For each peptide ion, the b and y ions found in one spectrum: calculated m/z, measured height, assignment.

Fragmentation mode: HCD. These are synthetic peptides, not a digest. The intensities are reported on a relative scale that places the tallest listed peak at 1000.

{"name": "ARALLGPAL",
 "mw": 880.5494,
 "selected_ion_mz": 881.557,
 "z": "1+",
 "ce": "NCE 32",
 "mass_to_charge": [203.1390, 228.1455, 300.1918, 357.2133, 412.2667, 470.2973, 525.3508, 582.3722, 583.3813, 810.5196],
 "ab": [100, 400, 950, 1000, 450, 300, 550, 550, 100, 100],
 "assignment": ["y2", "b2", "y3", "y4", "b4", "y5", "b5", "b6", "y6", "y8"]}

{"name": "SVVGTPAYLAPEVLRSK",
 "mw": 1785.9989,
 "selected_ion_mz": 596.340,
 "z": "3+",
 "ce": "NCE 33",
 "mass_to_charge": [147.1128, 187.1077, 234.1448, 286.1761, 343.1976, 390.2459, 414.7505, 444.2453, 450.2691, 503.3300, 588.3428, 602.3984, 623.8613, 672.3877, 722.9116, 731.4410, 751.4223, 775.3985, 800.9565, 828.4938, 899.5309, 1012.6149, 1175.6783, 1246.7155, 1343.7682],
 "ab": [50, 510, 20, 60, 20, 40, 160, 20, 40, 60, 60, 80, 30, 480, 60, 70, 90, 20, 110, 1000, 510, 300, 160, 70, 50],
 "assignment": ["y1", "b2", "y2", "b3", "b4", "y3", "y7(2+)", "b5", "y8(2+)", "y4", "y10(2+)", "y5", "y11(2+)", "y12(2+)", "y13(2+)", "y6", "y14(2+)", "b8", "y15(2+)", "y7", "y8", "y9", "y10", "y11", "y12"]}

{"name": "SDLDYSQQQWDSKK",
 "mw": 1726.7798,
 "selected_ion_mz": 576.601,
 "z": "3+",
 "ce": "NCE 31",
 "mass_to_charge": [147.1128, 203.0663, 275.2078, 316.1503, 362.2398, 431.1772, 460.2352, 477.2667, 524.2645, 567.7805, 594.2406, 649.3122, 663.3461, 706.8257, 763.3677, 791.4046, 820.8812, 919.4632, 1047.5217, 1134.5538, 1297.6172, 1412.6440],
 "ab": [220, 770, 80, 90, 250, 100, 40, 250, 90, 620, 30, 830, 330, 1000, 770, 220, 180, 220, 120, 220, 50, 20],
 "assignment": ["y1", "b2", "y2", "b3", "y3", "b4", "y7(2+)", "y4", "y8(2+)", "y9(2+)", "b5", "y10(2+)", "y5", "y11(2+)", "y12(2+)", "y6", "y13(2+)", "y7", "y8", "y9", "y10", "y11"]}

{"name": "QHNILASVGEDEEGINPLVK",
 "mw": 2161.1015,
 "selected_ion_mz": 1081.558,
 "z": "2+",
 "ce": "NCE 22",
 "mass_to_charge": [147.1128, 266.1248, 456.3181, 493.2518, 570.3610, 606.3358, 677.3729, 764.4050, 863.4734, 958.9711, 1008.5052, 1017.5287, 1242.6212, 1299.6427, 1398.7111, 1485.7432, 1556.7803, 1669.8643],
 "ab": [70, 160, 480, 340, 180, 200, 210, 120, 330, 130, 560, 190, 110, 1000, 170, 440, 490, 190],
 "assignment": ["y1", "b2", "y4", "b4", "y5", "b5", "b6", "b7", "b8", "b18(2+)", "b19(2+)", "y19(2+)", "y11", "y12", "y13", "y14", "y15", "y16"]}

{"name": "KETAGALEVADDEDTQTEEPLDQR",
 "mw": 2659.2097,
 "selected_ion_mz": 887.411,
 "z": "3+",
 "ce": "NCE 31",
 "mass_to_charge": [175.1190, 258.1448, 303.1775, 314.6743, 359.1925, 400.7111, 418.2045, 430.2296, 450.2453, 487.2511, 531.2885, 543.2773, 558.2882, 628.3413, 671.3723, 722.8256, 757.3839, 773.3494, 800.4149, 886.4265, 899.4833, 970.5204, 987.4742, 1085.5474, 1115.5327, 1200.5742, 1216.5804, 1329.6168, 1331.6074, 1444.6438, 1460.6499, 1545.6915, 1673.7501],
 "ab": [90, 40, 750, 80, 40, 20, 120, 40, 20, 30, 40, 40, 110, 1000, 170, 10, 340, 20, 270, 290, 250, 120, 440, 90, 100, 100, 50, 40, 60, 70, 10, 30, 20],
 "assignment": ["y1", "b2", "y2", "y5(2+)", "b3", "b8(2+)", "y3", "b4", "b9(2+)", "b5", "y4", "b11(2+)", "b6", "y5", "b7", "b14(2+)", "y6", "b15(2+)", "b8", "y7", "b9", "b10", "y8", "b11", "y9", "b12", "y10", "b13", "y11", "b14", "y12", "b15", "b16"]}

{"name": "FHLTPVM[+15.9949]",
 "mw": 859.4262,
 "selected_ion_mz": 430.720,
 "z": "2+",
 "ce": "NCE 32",
 "mass_to_charge": [166.0532, 250.1368, 265.1216, 285.1346, 298.6632, 362.1744, 398.2187, 499.2664, 596.3191, 695.3875],
 "ab": [1000, 10, 60, 540, 30, 90, 330, 300, 50, 60],
 "assignment": ["y1", "b4(2+)", "y2", "b2", "b5(2+)", "y3", "b3", "b4", "b5", "b6"]}